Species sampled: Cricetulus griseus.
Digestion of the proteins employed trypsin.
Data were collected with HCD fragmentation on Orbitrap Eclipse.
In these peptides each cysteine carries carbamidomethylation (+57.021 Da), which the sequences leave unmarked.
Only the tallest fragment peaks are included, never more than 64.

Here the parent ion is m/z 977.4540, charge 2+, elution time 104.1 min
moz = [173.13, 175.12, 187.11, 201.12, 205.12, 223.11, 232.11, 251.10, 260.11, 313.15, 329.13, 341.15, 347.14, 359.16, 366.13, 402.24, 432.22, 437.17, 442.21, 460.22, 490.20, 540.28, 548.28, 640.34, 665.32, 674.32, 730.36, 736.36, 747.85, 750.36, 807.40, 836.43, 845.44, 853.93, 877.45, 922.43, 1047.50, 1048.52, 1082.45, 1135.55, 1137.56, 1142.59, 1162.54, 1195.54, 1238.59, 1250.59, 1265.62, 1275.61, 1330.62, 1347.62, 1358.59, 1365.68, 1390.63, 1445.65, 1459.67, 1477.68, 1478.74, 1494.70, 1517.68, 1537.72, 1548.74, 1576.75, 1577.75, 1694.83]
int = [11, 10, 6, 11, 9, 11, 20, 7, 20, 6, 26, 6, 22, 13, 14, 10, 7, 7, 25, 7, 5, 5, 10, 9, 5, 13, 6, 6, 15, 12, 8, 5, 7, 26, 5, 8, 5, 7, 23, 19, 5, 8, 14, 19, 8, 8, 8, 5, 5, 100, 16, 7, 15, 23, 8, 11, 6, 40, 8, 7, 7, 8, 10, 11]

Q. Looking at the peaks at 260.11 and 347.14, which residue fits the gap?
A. Difference 87.03, in line with serine (S) (residue mass 87.03).

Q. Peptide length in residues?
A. 17 residues.

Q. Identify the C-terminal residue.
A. Arginine (R)

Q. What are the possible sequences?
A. CVSIFPDSGNFNVDNIR - 99%

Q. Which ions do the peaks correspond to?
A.
175.12,y1+
402.24,y3+
877.45,y7+
1048.52,y9+
1135.55,y10+
1250.59,y11+
1347.62,y12+
674.32,y12++
1494.70,y13+
747.85,y13++
1694.83,y15+
260.11,b2+
347.14,b3+
460.22,b4+
1330.62,y12-NH3+
665.32,y12-H2O++
1477.68,y13-NH3+
329.13,b3-H2O+
442.21,b4-H2O+
232.11,a2+
173.13,internal SI-CO
187.11,internal VS
201.12,internal SI

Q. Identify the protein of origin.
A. T-complex protein 1 subunit theta (Cct8, A0A8C2QC84), residues 187 to 203 (not unique: other genes encoding it, 2).

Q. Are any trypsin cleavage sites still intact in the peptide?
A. No.

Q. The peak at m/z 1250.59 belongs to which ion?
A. m/z 1250.59 = y11+; the last 11 residues (DSGNFNVDNIR), charge 1+.

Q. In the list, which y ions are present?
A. y1, y3, y7, y9, y10, y11, y12, y13 and y15.